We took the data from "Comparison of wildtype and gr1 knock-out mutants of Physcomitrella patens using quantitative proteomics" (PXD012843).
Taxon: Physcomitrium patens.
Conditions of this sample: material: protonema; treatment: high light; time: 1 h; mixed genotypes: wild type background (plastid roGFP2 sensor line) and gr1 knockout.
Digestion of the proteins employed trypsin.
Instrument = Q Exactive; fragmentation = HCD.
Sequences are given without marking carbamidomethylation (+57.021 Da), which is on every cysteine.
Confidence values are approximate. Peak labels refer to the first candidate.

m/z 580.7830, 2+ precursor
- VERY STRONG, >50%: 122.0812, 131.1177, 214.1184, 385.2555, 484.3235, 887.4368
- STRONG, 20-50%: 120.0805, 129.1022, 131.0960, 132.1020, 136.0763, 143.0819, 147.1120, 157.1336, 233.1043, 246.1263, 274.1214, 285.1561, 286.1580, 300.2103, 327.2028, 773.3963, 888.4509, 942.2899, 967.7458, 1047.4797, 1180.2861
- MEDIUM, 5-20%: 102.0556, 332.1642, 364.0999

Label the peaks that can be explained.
[(385.2555, "y3"), (484.3235, "y4"), (773.3963, "y6"), (887.4368, "y7"), (274.1214, "b2"), (246.1263, "a2"), (102.0556, "imm. E")]

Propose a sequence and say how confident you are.
LCNCEVPLR (secure)